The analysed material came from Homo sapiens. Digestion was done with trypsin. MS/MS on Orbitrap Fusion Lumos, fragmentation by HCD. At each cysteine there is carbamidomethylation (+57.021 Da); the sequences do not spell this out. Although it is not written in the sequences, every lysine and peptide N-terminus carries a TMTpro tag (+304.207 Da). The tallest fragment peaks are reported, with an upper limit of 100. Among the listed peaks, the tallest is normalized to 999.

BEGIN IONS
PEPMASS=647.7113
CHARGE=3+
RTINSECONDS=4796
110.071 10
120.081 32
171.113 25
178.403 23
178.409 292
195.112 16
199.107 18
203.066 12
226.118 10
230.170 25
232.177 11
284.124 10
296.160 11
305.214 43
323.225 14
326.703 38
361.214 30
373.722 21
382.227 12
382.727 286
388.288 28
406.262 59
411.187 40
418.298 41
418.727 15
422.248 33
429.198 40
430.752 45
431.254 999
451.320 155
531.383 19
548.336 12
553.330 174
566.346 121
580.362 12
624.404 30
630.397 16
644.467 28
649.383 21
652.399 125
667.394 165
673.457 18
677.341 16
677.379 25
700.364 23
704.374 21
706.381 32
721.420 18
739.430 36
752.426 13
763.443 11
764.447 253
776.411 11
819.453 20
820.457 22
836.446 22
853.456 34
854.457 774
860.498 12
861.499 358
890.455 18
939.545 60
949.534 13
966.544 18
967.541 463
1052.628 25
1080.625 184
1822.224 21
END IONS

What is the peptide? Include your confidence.
TFVSDLLPPTDK
Est. probability: 99%

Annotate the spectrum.
| m/z | ion |
|---|---|
| 120.081 | Imm-F |
| 171.113 | internal PT-CO |
| 195.112 | internal PP |
| 199.107 | internal PT |
| 203.066 | internal SD |
| 296.160 | internal PPT |
| 305.214 | tag ion |
| 373.722 | y4-H2O++ |
| 382.727 | y4++ |
| 406.262 | b1 |
| 411.187 | internal PPTD |
| 422.248 | y5-H2O++ |
| 431.254 | y5++ |
| 451.320 | y1 |
| 548.336 | y2-H2O |
| 553.330 | b2 |
| 566.346 | y2 |
| 624.404 | a3 |
| 649.383 | y3-H2O |
| 652.399 | b3 |
| 667.394 | y3 |
| 721.420 | b4-H2O |
| 739.430 | b4 |
| 764.447 | y4 |
| 836.446 | b5-H2O |
| 854.457 | b5 |
| 861.499 | y5 |
| 939.545 | a6 |
| 949.534 | b6-H2O |
| 967.541 | b6 |
| 1052.628 | a7 |
| 1080.625 | b7 |